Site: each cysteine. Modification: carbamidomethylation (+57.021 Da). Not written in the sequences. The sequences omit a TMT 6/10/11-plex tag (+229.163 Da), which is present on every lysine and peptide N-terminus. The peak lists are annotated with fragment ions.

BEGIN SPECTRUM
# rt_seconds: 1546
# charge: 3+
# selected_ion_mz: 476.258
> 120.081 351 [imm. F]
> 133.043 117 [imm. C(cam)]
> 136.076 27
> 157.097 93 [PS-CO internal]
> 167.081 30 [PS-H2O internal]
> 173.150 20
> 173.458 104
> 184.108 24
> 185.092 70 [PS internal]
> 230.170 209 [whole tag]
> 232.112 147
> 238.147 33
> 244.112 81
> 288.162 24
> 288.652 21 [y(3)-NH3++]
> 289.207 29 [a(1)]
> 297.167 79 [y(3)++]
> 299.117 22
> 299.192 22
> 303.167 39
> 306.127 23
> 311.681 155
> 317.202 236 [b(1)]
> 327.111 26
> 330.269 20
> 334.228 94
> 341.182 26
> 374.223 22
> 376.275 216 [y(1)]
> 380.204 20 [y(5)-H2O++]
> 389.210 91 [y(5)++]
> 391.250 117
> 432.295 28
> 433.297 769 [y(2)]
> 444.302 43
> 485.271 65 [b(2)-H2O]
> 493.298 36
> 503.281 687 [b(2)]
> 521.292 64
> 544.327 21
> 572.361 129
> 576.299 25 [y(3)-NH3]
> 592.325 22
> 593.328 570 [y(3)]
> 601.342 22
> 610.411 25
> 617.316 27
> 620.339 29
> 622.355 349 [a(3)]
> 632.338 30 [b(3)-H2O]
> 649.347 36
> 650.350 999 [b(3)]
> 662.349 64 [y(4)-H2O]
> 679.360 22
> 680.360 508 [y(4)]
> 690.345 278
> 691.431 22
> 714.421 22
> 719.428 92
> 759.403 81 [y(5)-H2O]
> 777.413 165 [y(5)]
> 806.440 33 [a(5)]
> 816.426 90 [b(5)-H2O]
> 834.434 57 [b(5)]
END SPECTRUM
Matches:
1) SWFPSCGK 99%
Modified residues: only the fixed ones; Calculated mass: 1425.7481 Da; Bonds covered: 7 of 7; Protein: Isoform 7 of Outer dense fiber protein 2 (ODF2, Q5BJF6-7); Residues: 54-61; Measured neutral mass: 1425.752 Da; Residues whose order the peaks leave open: none

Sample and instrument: Organism of origin: Homo sapiens. The proteins underwent trypsin digestion. Spectra were recorded on Orbitrap Fusion using HCD fragmentation.